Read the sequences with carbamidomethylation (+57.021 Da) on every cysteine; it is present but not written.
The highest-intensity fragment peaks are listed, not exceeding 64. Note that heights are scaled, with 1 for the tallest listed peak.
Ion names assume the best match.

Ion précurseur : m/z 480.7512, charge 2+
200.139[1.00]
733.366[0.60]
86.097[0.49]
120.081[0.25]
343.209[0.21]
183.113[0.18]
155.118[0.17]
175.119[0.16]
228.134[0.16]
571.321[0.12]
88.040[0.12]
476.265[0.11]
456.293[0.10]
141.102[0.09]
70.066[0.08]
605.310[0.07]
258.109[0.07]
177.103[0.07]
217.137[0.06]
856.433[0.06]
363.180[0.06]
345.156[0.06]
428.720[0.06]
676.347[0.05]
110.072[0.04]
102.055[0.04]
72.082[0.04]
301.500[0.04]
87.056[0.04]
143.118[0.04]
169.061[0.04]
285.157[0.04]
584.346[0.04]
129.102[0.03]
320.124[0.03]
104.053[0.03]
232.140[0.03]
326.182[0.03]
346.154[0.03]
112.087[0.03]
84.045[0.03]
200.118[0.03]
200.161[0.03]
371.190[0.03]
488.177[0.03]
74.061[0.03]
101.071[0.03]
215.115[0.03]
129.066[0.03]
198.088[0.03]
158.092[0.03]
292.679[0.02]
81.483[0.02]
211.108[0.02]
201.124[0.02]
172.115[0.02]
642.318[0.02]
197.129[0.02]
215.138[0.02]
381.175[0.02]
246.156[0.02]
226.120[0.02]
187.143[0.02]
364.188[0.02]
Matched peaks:
ion	m/z
y1	175.119
y2	232.140
y3	363.180
y4	476.265
y5	605.310
y6	676.347
y7	733.366
b2	228.134
b3	285.157
y1-17	158.092
y2-17	215.115
y3-17	346.154
b2-17	211.108
a1	87.056
a2	200.139
GA-28 internal	101.071
GA internal	129.066
GAE internal	258.109
IGAE internal	371.190
immonium E-18	84.045
immonium L/I	86.097
immonium E	102.055
immonium M	104.053
immonium R-17	112.087
Proposed peptide: NIGAEIMGR
Probability correct: 99%
Competing matches: none
Precursor error: +2.1 ppm
Explained intensity: 58%
Bond coverage: 7 of 8
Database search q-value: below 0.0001
Residues the ladder does not order: N1-I2

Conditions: Sample: Streptomyces peucetius subsp. caesius. enzyme=trypsin. The instrument was Q Exactive HF, and the fragmentation method was HCD.